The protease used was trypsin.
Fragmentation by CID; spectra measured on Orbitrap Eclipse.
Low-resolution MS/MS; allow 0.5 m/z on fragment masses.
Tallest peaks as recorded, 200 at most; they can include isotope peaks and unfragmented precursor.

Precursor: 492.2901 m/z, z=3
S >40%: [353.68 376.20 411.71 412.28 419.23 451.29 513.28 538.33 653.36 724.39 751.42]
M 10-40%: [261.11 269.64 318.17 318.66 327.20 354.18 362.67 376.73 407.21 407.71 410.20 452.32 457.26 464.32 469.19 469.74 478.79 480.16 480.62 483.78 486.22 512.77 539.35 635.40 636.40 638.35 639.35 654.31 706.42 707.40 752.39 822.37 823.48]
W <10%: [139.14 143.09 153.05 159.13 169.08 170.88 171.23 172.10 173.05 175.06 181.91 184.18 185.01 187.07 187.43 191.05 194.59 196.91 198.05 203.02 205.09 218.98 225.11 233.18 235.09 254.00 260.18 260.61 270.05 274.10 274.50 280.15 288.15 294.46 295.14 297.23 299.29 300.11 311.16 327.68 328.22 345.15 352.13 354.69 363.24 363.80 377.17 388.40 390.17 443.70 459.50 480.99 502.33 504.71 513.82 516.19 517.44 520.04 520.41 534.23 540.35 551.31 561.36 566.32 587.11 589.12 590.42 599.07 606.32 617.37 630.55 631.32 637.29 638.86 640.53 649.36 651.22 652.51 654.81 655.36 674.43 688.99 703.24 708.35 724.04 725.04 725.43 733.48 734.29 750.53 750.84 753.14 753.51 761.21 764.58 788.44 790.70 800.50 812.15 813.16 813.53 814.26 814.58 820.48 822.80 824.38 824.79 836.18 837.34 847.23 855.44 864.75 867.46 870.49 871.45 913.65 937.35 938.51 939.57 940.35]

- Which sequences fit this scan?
  * [TMTpro]-WFLADSK[TMTpro] | 0.99

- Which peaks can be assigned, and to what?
  411.71 b(4)²⁺; 451.29 y(1); 724.39 y(4); 538.33 y(2); 653.36 y(3); 419.23 y(5)²⁺; 751.42 b(3); 635.40 y(3)-H2O; 638.35 b(2); 512.77 b(6)²⁺; 469.19 b(5)²⁺; 706.42 y(4)-H2O; 327.20 y(3)²⁺; 654.31 y(3) M+1; 452.32 y(1) M+1; 636.40 y(3)-H2O M+1; 362.67 y(4)²⁺; 539.35 y(2) M+1; 822.37 b(4); 410.20 y(5)-H2O²⁺; 269.64 y(2)²⁺